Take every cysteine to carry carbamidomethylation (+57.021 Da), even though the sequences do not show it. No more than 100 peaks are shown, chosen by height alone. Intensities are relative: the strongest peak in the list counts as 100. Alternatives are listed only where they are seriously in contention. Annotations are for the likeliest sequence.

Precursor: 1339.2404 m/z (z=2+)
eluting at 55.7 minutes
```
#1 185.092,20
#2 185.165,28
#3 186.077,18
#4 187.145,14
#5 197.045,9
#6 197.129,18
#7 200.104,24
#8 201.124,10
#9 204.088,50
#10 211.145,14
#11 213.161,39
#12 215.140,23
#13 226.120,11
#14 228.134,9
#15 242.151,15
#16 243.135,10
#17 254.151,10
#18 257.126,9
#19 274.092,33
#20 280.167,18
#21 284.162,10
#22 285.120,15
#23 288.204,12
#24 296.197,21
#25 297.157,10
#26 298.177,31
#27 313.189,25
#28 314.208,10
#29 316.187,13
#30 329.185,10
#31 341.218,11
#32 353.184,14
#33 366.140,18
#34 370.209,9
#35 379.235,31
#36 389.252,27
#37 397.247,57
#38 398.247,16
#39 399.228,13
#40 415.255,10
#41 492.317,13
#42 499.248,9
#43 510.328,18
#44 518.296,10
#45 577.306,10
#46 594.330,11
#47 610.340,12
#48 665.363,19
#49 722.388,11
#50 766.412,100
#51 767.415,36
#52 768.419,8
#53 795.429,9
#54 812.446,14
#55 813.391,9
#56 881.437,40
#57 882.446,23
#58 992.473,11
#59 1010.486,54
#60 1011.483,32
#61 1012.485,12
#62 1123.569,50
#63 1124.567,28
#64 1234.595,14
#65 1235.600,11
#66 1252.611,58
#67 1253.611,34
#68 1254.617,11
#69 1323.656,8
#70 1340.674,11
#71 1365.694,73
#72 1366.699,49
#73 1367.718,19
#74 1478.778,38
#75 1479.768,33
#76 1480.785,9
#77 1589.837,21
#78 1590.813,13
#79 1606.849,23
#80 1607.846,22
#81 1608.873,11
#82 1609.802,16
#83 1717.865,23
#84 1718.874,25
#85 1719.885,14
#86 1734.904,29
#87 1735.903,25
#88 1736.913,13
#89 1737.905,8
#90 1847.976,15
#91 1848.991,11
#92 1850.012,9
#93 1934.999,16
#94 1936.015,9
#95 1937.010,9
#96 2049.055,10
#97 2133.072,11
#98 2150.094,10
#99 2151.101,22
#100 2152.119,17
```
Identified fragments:
y(6): 766.412
y(11): 1365.694
y(10): 1252.611
b(4)-H2O: 397.247
y(8): 1010.486
y(9): 1123.569
y(11) iso1: 1366.699
y(7): 881.437
b(2): 213.161
y(12): 1478.778
y(6) iso1: 767.415
y(10) iso1: 1253.611
y(8) iso1: 1011.483
internal ITT-H2O: 298.177
y(14): 1734.904
a(2): 185.165
y(9) iso1: 1124.567
y(3): 389.252
y(14) iso1: 1735.903
y(14)-NH3 iso1: 1718.874
y(13): 1606.849
internal IT: 215.140
y(7) iso1: 882.446
y(14)-NH3: 1717.865
y(18) iso1: 2151.101
y(13) iso1: 1607.846
b(3)-H2O: 296.197
y(5): 665.363
internal IT-H2O: 197.129
b(5)-H2O: 510.328
y(18) iso2: 2152.119
y(16): 1934.999
b(4)-H2O iso1: 398.247
y(15): 1847.976
internal IQ: 242.151
internal IT-CO: 187.145
y(10)-H2O: 1234.595
b(8)-H2O: 812.446
y(14)-NH3 iso2: 1719.885
internal ITT: 316.187
y(14) iso2: 1736.913
y(8) iso2: 1012.485
y(2): 288.204
y(10)-H2O iso1: 1235.600
y(18)-NH3: 2133.072
y(15) iso1: 1848.991
y(10) iso2: 1254.617
y(8)-H2O: 992.473
b(3): 314.208
y(4): 518.296
internal SI: 201.124
internal ITN: 329.185
internal IE: 243.135
y(17): 2049.055
y(18): 2150.094
b(4): 415.255
internal QQ: 257.126
internal IQQ: 370.209
y(16) iso2: 1937.010
y(16) iso1: 1936.015
y(6) iso2: 768.419
y(14) iso3: 1737.905
Rank 1: VITTITNSIQQIIEIEDTFETLR, very likely
Mods: none
Formula: C118H197N29O41
Monoisotopic mass: 2676.4222 Da
Error: +16.5 ppm
Bond coverage: 20 of 22
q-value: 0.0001
Protein: Transforming growth factor-beta-induced protein ig-h3 (TGFBI, H0V5Z2)
Taxon: Cavia porcellus
Stretches of unproven order: V1-I2, L22-R23

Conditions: The study covers Rattus norvegicus and Cavia porcellus. Conditions of this sample: run type: fraction series; material: cochlea (whole tissue); health: healthy; extract: SDS-PAGE in-gel trypsin digest; fraction: gel slice 4. Protease used: trypsin. Which instrument and fragmentation? Q Exactive and HCD.